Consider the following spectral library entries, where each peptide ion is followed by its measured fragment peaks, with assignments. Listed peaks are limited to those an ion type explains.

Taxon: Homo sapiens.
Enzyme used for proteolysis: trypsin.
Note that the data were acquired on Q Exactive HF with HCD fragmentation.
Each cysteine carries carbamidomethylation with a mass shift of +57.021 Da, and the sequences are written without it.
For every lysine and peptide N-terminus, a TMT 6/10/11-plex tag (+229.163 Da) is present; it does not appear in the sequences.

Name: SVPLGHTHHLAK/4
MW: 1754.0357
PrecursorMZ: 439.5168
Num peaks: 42
110.0716 100 H immonium
167.0928 6 int GH-CO
195.0876 12 int GH
211.1189 3 int HT-CO
221.1034 4 int HT-H2O
223.1553 7 int HL-CO
230.1703 29 whole tag
239.1138 8 int HT
247.1301 4 int HH-CO
251.1502 6 int HL
275.1250 4 int HH
278.1248 3 int GHT-H2O
289.2068 6 a1
296.1353 5 int GHT
317.2020 33 b1
349.2313 5 y4++
358.1620 3 int HTH-H2O
376.1730 4 int HTH
376.2756 21 y1
388.2755 20 a2
398.2600 5 b2-H2O
410.7476 3 b6++
416.2704 82 b2
417.7608 2 y5++
433.1934 1 int GHTH
447.3127 51 y2
452.2660 6 b7-H2O++
461.2715 4 b7++
513.3242 2 b3
520.7952 2 b8-H2O++
529.8007 2 b8++
560.3971 27 y3
565.3246 2 y8++
598.4127 4 a4
626.4072 7 b4
683.4287 14 b5
697.4555 14 y4
792.4916 1 a6
820.4880 3 b6
834.5150 3 y5
903.5248 3 b7-H2O
921.5369 2 b7
Probability correct: 99%